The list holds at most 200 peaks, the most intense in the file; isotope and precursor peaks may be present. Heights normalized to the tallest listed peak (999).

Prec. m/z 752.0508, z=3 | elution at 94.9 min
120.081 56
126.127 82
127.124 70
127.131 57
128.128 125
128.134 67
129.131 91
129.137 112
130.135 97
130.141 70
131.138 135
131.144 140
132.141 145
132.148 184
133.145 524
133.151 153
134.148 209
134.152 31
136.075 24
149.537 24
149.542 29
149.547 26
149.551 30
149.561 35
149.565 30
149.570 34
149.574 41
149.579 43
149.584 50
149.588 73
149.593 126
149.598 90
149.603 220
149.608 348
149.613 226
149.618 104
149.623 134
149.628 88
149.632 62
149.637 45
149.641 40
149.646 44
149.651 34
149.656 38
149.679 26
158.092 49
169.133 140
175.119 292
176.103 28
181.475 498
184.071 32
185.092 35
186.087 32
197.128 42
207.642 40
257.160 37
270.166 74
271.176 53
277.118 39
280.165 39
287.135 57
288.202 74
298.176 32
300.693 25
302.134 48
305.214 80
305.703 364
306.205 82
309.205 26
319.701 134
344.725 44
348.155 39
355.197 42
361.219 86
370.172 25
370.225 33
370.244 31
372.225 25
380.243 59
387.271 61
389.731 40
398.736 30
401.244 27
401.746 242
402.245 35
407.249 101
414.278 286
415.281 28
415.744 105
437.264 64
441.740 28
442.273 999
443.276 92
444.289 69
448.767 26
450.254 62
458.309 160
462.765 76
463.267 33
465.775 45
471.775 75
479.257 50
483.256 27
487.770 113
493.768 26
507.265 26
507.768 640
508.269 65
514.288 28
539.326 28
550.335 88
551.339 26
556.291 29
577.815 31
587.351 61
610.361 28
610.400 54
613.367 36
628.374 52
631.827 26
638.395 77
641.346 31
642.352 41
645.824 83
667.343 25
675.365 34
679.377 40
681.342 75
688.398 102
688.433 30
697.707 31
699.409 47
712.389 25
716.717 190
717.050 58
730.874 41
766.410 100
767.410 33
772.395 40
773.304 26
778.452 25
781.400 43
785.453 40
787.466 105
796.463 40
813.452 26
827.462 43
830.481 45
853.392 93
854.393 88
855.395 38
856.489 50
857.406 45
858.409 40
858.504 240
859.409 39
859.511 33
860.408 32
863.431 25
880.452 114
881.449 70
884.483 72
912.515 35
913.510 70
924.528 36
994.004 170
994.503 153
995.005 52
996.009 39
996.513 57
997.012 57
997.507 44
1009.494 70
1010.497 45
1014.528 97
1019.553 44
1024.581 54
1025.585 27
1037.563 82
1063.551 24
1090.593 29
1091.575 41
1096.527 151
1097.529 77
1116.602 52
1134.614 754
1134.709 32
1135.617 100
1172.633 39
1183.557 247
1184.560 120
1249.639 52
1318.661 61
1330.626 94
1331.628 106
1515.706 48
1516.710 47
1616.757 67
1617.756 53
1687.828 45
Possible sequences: {"(+304.21)-HPVTGQFSSENSEYVLR": 0.99}
Mods: a TMTpro tag on the N-terminus
Chemical formula: C93[13C]7H153N25[15N]2O32
Calculated monoisotopic mass: 2253.1351 Da
Mass error: -2.0 ppm
Cleavages seen: 16 of 16
Protein: Pleckstrin homology domain-containing family A member 7 (Plekha7, Q3UIL6)
Location: 83-99
Assignments: 175.119 y1, 288.202 y2, 387.271 y3, 550.335 y4, 679.377 y5, 766.410 y6, 880.452 y7, 1009.494 y8, 1096.527 y9, 1183.557 y10, 1330.626 y11, 1515.706 y13, 1616.757 y14, 442.273 b1, 539.326 b2, 270.166 b2^2, 638.395 b3, 319.701 b3^2, 370.225 b4^2, 796.463 b5, 398.736 b5^2, 924.528 b6, 462.765 b6^2, 158.092 y1-NH3, 271.176 y2-NH3, 370.244 y3-NH3, 863.431 y7-NH3, 361.219 b4-H2O^2, 778.452 b5-H2O, 389.731 b5-H2O^2, 414.278 a1, 610.400 a3, 280.165 internal PVT-H2O, 287.135 internal TGQ, 298.176 internal PVT, 355.197 internal PVTG, 483.256 internal PVTGQ, 120.081 immonium F, 136.075 immonium Y, 305.214 cleaved tag, 126.127 reporter ion, 127.124 reporter ion, 127.131 reporter ion, 128.128 reporter ion, 128.134 reporter ion, 129.131 reporter ion, 129.137 reporter ion, 130.135 reporter ion, 130.141 reporter ion, 131.138 reporter ion, 131.144 reporter ion, 132.141 reporter ion, 132.148 reporter ion, 133.145 reporter ion, 133.151 reporter ion, 134.148 reporter ion, 134.152 reporter ion, 415.281 a1+i, 443.276 b1+i, 463.267 b6^2+i, 551.339 y4+i, 767.410 y6+i, 881.449 y7+i, 1010.497 y8+i, 1097.529 y9+i, 1184.560 y10+i, 1331.628 y11+i, 1516.710 y13+i, 1617.756 y14+i

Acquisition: The study's record names Homo sapiens and Mus musculus. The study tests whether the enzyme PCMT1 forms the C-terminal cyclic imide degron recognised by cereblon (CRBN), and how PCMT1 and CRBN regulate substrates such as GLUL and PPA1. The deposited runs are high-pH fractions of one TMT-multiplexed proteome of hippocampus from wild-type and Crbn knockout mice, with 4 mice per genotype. The sample: run type: fraction series; material: hippocampus; tmt channels: wild type and Crbn knockout mice (4 each); fraction: 4. Enzyme used for proteolysis: trypsin. Tandem mass spectra were obtained on Orbitrap Eclipse by means of HCD fragmentation.